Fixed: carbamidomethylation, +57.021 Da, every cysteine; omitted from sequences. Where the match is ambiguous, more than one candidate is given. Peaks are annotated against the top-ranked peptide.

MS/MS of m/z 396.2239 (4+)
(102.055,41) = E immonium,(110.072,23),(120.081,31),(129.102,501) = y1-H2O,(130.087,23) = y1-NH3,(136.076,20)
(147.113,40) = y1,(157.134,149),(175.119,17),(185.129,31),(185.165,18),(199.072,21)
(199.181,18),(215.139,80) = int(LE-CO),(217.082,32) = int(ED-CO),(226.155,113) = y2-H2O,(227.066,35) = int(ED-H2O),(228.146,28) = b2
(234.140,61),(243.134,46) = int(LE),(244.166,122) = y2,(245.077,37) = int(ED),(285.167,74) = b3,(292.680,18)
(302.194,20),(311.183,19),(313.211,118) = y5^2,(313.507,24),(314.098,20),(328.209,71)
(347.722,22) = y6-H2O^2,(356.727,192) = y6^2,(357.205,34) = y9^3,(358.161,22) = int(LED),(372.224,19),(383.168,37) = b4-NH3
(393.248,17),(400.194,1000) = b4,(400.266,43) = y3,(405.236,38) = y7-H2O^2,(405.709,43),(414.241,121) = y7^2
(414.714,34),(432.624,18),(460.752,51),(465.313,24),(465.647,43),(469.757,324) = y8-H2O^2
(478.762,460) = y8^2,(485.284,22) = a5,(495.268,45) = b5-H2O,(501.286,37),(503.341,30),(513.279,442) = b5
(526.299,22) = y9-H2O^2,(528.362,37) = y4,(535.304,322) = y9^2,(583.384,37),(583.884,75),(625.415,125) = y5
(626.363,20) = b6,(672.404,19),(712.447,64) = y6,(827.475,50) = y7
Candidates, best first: {"RAGDLLEDSPKRPK": "secure"}
Error: +1.9 ppm; Source protein: Hepatoma-derived growth factor (HDGF, P51858); Order not shown by the fragments: R1-A2

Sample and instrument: The sample is from Homo sapiens. Experimental condition: strain: K562; material: cytoplasmic fraction; extract: total protein; method: nanoLC-MS/MS Q Exactive Plus, data-dependent; fraction: unfractionated. For digestion, trypsin was used. Fragmentation mode: HCD.